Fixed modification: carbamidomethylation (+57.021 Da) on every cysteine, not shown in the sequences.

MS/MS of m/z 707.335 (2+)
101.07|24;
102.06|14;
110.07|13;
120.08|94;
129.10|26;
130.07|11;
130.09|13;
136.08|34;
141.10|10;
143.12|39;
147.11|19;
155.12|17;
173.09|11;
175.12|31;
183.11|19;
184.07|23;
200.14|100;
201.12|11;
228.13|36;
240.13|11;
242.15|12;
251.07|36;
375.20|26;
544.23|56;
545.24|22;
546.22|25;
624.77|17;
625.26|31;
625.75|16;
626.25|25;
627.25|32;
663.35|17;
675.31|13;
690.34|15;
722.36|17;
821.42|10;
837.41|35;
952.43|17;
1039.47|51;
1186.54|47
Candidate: NLFSDFSEVAER
How sure: near certain, 99%
PTMs: none | Formula: C62H92N16O22 | Explained intensity: 43% | Source protein: Plastid acyl-ACP desaturase (D9Q98_008797, A0A9D4TIP6) | Position in protein: 386-397 | Observed mass: 1412.655 Da
Peak labels:
101.07|24 unassigned;
102.06|14 imm(E);
110.07|13 unassigned;
120.08|94 imm(F);
129.10|26 unassigned;
130.07|11 unassigned;
130.09|13 unassigned;
136.08|34 unassigned;
141.10|10 unassigned;
143.12|39 unassigned;
147.11|19 unassigned;
155.12|17 unassigned;
173.09|11 unassigned;
175.12|31 y1+;
183.11|19 unassigned;
184.07|23 unassigned;
200.14|100 a2+;
201.12|11 unassigned;
228.13|36 b2+;
240.13|11 unassigned;
242.15|12 unassigned;
251.07|36 unassigned;
375.20|26 b3+;
544.23|56 unassigned;
545.24|22 unassigned;
546.22|25 unassigned;
624.77|17 unassigned;
625.26|31 unassigned;
625.75|16 unassigned;
626.25|25 unassigned;
627.25|32 unassigned;
663.35|17 unassigned;
675.31|13 unassigned;
690.34|15 y6+;
722.36|17 unassigned;
821.42|10 unassigned;
837.41|35 y7+;
952.43|17 y8+;
1039.47|51 b9+;
1186.54|47 y10+

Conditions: The sample was prepared from Chlorella vulgaris. Conditions of this sample: material: whole cells; treatment: spark discharge; extract: pellet; time: directly processed. Protein cleavage by trypsin. Fragmentation: HCD; instrument: Q Exactive.